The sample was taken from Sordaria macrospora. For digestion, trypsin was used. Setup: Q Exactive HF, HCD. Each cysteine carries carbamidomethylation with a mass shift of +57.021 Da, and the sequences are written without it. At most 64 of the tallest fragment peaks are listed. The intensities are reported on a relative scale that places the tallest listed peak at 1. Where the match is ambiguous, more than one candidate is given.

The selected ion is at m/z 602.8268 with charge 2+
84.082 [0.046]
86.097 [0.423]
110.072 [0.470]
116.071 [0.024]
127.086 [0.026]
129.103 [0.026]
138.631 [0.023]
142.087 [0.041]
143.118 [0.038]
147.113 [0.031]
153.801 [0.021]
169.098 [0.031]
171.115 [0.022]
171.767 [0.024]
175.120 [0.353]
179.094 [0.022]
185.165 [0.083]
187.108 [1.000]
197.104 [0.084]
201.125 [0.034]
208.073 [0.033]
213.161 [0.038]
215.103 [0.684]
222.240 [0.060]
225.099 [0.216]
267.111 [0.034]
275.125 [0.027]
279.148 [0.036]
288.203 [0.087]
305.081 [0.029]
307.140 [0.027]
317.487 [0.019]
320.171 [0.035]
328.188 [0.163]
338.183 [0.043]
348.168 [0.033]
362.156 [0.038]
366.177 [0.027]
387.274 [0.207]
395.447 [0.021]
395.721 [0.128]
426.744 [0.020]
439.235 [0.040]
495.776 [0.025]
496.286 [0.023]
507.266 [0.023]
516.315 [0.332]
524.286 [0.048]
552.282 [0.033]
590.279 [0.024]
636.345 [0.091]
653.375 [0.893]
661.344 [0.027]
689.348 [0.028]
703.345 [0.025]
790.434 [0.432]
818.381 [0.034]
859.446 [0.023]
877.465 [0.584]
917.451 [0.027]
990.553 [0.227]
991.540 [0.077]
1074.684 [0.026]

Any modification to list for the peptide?
No, there is none to report.

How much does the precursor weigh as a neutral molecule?
1203.639 Da, from (m/z − 1.00728) × 2.

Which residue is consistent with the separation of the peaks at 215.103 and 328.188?
The residue mass of leucine or isoleucine (L/I) is 113.084, which matches the gap of 113.085.

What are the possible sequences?
DVLSHHEVLR (very high, 99%)

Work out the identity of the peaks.
* 86.097 = immonium L/I
* 110.072 = immonium H
* 175.120 = y1
* 185.165 = int(VL-CO)
* 187.108 = a2
* 197.104 = int(SH-CO)
* 201.125 = int(LS)
* 213.161 = int(VL)
* 215.103 = b2
* 225.099 = int(SH)
* 267.111 = int(HE)
* 275.125 = int(HH)
* 288.203 = y2
* 320.171 = int(LSH-H2O)
* 328.188 = b3
* 338.183 = int(LSH)
* 348.168 = int(HEV-H2O)
* 362.156 = int(SHH)
* 366.177 = int(HEV)
* 387.274 = y3
* 395.721 = y6 2+
* 439.235 = y7 2+
* 495.776 = y8 2+
* 516.315 = y4
* 524.286 = a5
* 552.282 = b5
* 636.345 = y5-NH3
* 653.375 = y5
* 790.434 = y6
* 818.381 = b7
* 877.465 = y7
* 917.451 = b8
* 990.553 = y8

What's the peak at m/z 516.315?
mz=516.315; ion=y4; description=the last 4 residues (EVLR), charge 1+

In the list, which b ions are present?
b2, b3, b5, b7 and b8.